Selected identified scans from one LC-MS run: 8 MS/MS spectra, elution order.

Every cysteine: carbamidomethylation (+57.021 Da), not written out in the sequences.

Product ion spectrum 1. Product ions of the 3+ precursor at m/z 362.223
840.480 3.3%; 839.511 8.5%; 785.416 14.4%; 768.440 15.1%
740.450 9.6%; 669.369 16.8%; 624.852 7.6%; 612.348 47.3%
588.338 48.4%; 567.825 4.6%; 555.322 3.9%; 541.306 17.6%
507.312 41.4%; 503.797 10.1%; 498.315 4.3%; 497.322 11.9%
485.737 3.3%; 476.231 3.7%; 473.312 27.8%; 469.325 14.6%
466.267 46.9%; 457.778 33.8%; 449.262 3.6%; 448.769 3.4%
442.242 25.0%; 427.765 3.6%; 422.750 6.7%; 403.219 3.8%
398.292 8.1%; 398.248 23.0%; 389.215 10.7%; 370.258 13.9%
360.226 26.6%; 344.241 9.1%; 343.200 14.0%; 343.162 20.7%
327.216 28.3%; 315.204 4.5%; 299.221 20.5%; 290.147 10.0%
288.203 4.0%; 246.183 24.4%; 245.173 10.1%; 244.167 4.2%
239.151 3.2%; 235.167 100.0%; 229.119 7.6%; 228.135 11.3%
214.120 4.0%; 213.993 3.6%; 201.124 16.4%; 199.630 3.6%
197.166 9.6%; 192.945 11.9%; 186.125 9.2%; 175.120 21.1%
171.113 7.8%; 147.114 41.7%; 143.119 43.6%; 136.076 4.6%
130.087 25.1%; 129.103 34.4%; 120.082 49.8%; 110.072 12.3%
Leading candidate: [Acetyl]-KRAVDLNVK 0.99
Interpreted peaks: 147.114 (y1), 246.183 (y2), 360.226 (y3), 473.312 (y4), 588.338 (y5), 457.778 (y8²⁺), 171.113 (b1), 327.216 (b2), 398.248 (b3), 199.630 (b3²⁺), 497.322 (b4), 612.348 (b5), 129.103 (y1-H2O), 130.087 (y1-NH3), 343.200 (y3-NH3), 448.769 (y8-H2O²⁺), 449.262 (y8-NH3²⁺), 143.119 (a1), 299.221 (a2), 370.258 (a3), 469.325 (a4), 186.125 (int NV-CO), 201.124 (int DL-CO), 214.120 (int NV), 228.135 (int LN), 229.119 (int DL), 343.162 (int DLN), 442.242 (int RAVD)

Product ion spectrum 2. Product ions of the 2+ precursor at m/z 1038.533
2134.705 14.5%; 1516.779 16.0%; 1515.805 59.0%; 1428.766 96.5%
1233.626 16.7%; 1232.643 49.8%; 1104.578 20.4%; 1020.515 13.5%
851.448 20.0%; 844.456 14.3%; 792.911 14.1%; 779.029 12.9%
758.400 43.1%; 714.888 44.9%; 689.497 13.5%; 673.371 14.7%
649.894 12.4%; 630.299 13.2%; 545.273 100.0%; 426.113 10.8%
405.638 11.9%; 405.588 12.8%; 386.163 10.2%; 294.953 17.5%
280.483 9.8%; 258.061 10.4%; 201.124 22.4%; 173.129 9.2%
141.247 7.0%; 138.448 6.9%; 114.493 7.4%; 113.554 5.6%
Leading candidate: VSTSWSPVGAAFNVKPQ[Deamidated]GSR 0.90
Interpreted peaks: 545.273 (y5), 673.371 (y6), 1104.578 (y10), 1232.643 (y12), 1428.766 (y14), 714.888 (y14²⁺), 1515.805 (y15), 758.400 (y15²⁺), 851.448 (y16²⁺), 630.299 (b6-H2O)

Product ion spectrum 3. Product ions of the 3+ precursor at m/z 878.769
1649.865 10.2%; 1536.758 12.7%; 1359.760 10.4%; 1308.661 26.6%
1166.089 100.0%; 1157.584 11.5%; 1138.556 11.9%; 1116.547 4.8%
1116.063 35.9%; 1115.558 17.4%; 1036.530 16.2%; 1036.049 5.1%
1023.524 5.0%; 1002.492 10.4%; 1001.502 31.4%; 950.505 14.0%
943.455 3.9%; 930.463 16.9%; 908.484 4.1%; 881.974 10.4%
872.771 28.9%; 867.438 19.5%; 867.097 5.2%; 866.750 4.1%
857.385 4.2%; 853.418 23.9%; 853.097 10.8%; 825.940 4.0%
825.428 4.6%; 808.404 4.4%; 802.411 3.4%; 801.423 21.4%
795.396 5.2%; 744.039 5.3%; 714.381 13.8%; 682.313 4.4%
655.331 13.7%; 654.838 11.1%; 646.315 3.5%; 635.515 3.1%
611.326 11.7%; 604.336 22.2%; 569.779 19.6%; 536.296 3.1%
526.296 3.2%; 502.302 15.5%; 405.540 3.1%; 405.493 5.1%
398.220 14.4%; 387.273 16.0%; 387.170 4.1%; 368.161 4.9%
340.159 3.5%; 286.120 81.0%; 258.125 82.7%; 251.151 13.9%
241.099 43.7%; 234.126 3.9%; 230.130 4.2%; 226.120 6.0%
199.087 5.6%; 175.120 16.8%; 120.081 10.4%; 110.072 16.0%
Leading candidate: [Acetyl]-NFTSAGDHIIIDGLHAESPDDLVR 0.99
Interpreted peaks: 175.120 (y1), 387.273 (y3), 502.302 (y4), 714.381 (y6), 801.423 (y7), 930.463 (y8), 1001.502 (y9), 1138.556 (y10), 569.779 (y10²⁺), 1308.661 (y12), 654.838 (y12²⁺), 1536.758 (y14), 1649.865 (y15), 825.428 (y15²⁺), 881.974 (y16²⁺), 950.505 (y17²⁺), 1036.530 (y19²⁺), 1115.558 (y21²⁺), 1166.089 (y22²⁺), 646.315 (y12-NH3²⁺), 1157.584 (y22-NH3²⁺), 286.120 (b2-H2O), 387.170 (b3-H2O), 808.404 (b15-H2O²⁺), 872.771 (parent-H2O³⁺), 251.151 (int HI), 110.072 (Imm-H), 120.081 (Imm-F), 1116.063 (y21²⁺ M+1)

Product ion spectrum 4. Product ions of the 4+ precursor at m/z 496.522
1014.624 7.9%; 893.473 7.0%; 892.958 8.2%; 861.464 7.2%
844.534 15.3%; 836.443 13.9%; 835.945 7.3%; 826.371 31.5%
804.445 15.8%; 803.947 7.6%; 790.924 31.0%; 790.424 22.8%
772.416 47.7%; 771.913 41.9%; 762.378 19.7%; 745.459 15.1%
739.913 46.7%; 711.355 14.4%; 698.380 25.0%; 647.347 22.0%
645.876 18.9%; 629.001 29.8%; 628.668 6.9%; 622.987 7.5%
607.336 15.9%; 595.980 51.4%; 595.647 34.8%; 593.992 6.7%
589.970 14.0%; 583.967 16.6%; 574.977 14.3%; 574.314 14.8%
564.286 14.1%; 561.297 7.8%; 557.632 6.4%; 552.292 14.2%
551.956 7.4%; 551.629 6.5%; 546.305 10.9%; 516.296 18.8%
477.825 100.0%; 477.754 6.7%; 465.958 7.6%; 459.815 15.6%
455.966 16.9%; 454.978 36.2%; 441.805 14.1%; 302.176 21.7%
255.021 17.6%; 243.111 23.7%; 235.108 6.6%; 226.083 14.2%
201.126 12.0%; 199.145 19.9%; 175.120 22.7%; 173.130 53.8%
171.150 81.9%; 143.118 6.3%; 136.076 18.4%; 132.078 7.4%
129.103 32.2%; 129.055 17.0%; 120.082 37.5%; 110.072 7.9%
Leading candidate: VVNQFARHYQTGQPLPK 0.90
Interpreted peaks: 698.380 (y12²⁺), 771.913 (y13²⁺), 835.945 (y14²⁺), 557.632 (y14³⁺), 892.958 (y15²⁺), 595.647 (y15³⁺), 628.668 (y16³⁺), 199.145 (b2), 129.103 (y1-H2O), 171.150 (a2), 110.072 (Imm-H), 120.082 (Imm-F), 136.076 (Imm-Y), 595.980 (y15³⁺ M+1), 772.416 (y13²⁺ M+1), 836.443 (y14²⁺ M+1)

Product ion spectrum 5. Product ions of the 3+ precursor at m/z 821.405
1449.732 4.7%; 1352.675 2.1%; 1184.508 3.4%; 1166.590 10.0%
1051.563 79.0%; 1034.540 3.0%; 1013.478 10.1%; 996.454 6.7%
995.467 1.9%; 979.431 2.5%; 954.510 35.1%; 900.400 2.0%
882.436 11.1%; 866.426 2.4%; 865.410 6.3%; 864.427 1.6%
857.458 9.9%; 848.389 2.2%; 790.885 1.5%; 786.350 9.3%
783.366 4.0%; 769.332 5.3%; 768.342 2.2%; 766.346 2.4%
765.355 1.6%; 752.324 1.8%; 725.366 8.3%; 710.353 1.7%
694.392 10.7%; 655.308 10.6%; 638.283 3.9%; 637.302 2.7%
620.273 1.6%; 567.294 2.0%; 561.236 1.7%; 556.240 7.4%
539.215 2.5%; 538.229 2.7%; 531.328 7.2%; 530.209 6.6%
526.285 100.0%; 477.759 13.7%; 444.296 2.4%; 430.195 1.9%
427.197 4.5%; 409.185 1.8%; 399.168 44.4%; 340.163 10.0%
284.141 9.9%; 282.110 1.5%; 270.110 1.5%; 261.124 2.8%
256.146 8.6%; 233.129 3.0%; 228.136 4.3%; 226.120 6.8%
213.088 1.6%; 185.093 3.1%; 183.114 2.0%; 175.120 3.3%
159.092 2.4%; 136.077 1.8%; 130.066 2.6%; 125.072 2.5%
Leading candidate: LNPQNSEVMPWDPPYYSGVIR 0.99
Interpreted peaks: 175.120 (y1), 444.296 (y4), 531.328 (y5), 694.392 (y6), 857.458 (y7), 954.510 (y8), 477.759 (y8²⁺), 1051.563 (y9), 526.285 (y9²⁺), 1166.590 (y10), 1352.675 (y11), 1449.732 (y12), 725.366 (y12²⁺), 790.885 (y13²⁺), 228.136 (b2), 567.294 (b5), 783.366 (b7), 882.436 (b8), 1013.478 (b9), 1034.540 (y9-NH3), 637.302 (b6-NH3), 765.355 (b7-H2O), 766.346 (b7-NH3), 864.427 (b8-H2O), 865.410 (b8-NH3), 995.467 (b9-H2O), 996.454 (b9-NH3), 185.093 (int DP-CO), 213.088 (int DP), 226.120 (int PQ), 233.129 (int PY-CO), 256.146 (int PW-CO), 261.124 (int PY), 284.141 (int PW), 340.163 (int NPQ), 399.168 (int PWD), 427.197 (int PQNS), 430.195 (int NSEV), 530.209 (int MPWD), 556.240 (int PQNSE), 655.308 (int PQNSEV), 136.077 (Imm-Y), 159.092 (Imm-W)

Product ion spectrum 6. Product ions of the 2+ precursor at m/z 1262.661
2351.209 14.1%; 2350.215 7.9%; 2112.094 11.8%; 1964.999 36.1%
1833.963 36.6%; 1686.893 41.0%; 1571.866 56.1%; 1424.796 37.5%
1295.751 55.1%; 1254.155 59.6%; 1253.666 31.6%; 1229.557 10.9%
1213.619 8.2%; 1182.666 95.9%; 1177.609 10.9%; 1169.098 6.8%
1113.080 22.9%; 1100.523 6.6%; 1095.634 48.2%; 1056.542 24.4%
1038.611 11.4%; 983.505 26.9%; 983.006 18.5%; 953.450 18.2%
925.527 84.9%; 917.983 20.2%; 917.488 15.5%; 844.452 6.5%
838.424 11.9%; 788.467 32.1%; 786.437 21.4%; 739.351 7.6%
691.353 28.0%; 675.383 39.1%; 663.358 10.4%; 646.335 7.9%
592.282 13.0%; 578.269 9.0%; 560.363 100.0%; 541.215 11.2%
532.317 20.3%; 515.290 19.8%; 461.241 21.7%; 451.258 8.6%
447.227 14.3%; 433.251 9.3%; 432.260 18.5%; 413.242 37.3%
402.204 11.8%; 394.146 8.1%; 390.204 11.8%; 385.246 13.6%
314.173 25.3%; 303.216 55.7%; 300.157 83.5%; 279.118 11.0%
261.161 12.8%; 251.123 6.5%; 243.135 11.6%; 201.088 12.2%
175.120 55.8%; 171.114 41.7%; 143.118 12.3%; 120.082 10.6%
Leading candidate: VAELFMFDFEISGIHLDKEKR 0.99
Interpreted peaks: 175.120 (y1), 303.216 (y2), 432.260 (y3), 675.383 (y5), 788.467 (y6), 925.527 (y7), 1038.611 (y8), 1095.634 (y9), 1182.666 (y10), 1295.751 (y11), 1424.796 (y12), 1571.866 (y13), 786.437 (y13²⁺), 1686.893 (y14), 1833.963 (y15), 917.488 (y15²⁺), 1964.999 (y16), 983.006 (y16²⁺), 1056.542 (y17²⁺), 1113.080 (y18²⁺), 1177.609 (y19²⁺), 171.114 (b2), 300.157 (b3), 413.242 (b4), 691.353 (b6), 838.424 (b7), 953.450 (b8), 1100.523 (b9), 1229.557 (b10), 1169.098 (y19-NH3²⁺), 143.118 (a2), 385.246 (a4), 663.358 (a6), 1254.155 (parent-NH3²⁺), 201.088 (int AE), 243.135 (int EL), 251.123 (int FM-CO), 261.161 (int LF), 279.118 (int FM), 314.173 (int AEL), 390.204 (int ELF), 394.146 (int MFD), 461.241 (int AELF), 541.215 (int FMFD), 120.082 (Imm-F), 917.983 (y15²⁺ M+1), 983.505 (y16²⁺ M+1)

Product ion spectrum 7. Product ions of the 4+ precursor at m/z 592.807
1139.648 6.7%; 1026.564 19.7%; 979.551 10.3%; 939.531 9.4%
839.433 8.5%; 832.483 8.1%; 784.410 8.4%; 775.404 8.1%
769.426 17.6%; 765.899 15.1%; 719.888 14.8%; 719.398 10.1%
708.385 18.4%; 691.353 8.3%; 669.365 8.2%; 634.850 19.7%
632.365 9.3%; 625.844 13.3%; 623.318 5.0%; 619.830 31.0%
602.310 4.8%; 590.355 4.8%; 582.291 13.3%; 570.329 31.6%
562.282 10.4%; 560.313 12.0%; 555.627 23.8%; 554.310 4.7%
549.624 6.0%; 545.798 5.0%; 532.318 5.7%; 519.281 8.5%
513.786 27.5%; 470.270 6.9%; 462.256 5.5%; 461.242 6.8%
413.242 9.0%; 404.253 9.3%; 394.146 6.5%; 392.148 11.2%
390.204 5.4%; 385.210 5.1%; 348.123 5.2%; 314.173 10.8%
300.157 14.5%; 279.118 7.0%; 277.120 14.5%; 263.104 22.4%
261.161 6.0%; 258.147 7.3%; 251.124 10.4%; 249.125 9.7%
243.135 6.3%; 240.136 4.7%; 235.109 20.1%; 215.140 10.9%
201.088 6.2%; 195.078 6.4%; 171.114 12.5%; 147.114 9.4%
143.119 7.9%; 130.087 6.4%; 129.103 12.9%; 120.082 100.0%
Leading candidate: VAELFMFDFEISGIHLDKEK 0.99
Interpreted peaks: 147.114 (y1), 404.253 (y3), 519.281 (y4), 632.365 (y5), 769.426 (y6), 939.531 (y8), 470.270 (y8²⁺), 1026.564 (y9), 513.786 (y9²⁺), 1139.648 (y10), 570.329 (y10²⁺), 634.850 (y11²⁺), 708.385 (y12²⁺), 765.899 (y13²⁺), 839.433 (y14²⁺), 171.114 (b2), 300.157 (b3), 413.242 (b4), 560.313 (b5), 691.353 (b6), 129.103 (y1-H2O), 130.087 (y1-NH3), 258.147 (y2-H2O), 625.844 (y11-H2O²⁺), 143.119 (a2), 532.318 (a5), 201.088 (int AE), 215.140 (int EL-CO), 235.109 (int FD-CO), 243.135 (int EL), 249.125 (int FE-CO), 251.124 (int FM-CO), 261.161 (int LF), 263.104 (int FD), 277.120 (int FE), 279.118 (int FM), 314.173 (int AEL), 390.204 (int ELF), 392.148 (int DFE), 394.146 (int MFD), 461.242 (int AELF), 120.082 (Imm-F)

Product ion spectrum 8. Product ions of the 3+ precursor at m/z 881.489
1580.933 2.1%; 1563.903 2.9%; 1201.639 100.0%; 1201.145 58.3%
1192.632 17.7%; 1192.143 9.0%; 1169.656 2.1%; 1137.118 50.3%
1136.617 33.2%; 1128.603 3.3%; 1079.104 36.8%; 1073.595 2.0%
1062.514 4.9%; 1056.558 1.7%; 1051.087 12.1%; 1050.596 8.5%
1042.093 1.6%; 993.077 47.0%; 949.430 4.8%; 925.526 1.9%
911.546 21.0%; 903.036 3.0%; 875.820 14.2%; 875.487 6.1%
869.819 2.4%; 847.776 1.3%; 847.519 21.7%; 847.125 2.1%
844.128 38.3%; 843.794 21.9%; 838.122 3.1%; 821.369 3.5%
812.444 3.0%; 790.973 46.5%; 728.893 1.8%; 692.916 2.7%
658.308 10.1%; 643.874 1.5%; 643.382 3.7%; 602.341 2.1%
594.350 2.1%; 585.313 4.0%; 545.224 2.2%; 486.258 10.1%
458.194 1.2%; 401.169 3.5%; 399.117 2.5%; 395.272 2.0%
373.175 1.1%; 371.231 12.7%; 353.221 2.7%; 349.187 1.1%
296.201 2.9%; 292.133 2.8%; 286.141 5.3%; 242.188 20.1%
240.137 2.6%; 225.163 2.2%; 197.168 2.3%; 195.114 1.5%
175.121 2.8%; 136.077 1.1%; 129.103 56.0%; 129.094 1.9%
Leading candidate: LKEDGDYQLPVVVLMLNLPRSSR 0.99
Interpreted peaks: 175.121 (y1), 349.187 (y3), 602.341 (y5), 1073.595 (y9), 643.382 (y11²⁺), 692.916 (y12²⁺), 1580.933 (y14), 790.973 (y14²⁺), 847.519 (y15²⁺), 911.546 (y16²⁺), 993.077 (y17²⁺), 1050.596 (y18²⁺), 1079.104 (y19²⁺), 1136.617 (y20²⁺), 1201.145 (y21²⁺), 843.794 (y22³⁺), 242.188 (b2), 371.231 (b3), 486.258 (b4), 658.308 (b6), 821.369 (b7), 949.430 (b8), 1062.514 (b9), 728.893 (b13²⁺), 585.313 (y5-NH3), 812.444 (y7-NH3), 925.526 (y8-NH3), 1169.656 (y10-NH3), 1563.903 (y14-NH3), 903.036 (y16-NH3²⁺), 1192.143 (y21-H2O²⁺), 1192.632 (y21-NH3²⁺), 225.163 (b2-NH3), 353.221 (b3-H2O), 875.487 (parent-H2O³⁺), 875.820 (parent-NH3³⁺), 292.133 (int YQ), 296.201 (int PVV), 373.175 (int KED), 136.077 (Imm-Y), 844.128 (y22³⁺ M+1), 1137.118 (y20²⁺ M+1), 1201.639 (y21²⁺ M+1)

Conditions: Source organism: Homo sapiens. enzyme=trypsin. Tandem mass spectra were obtained by HCD.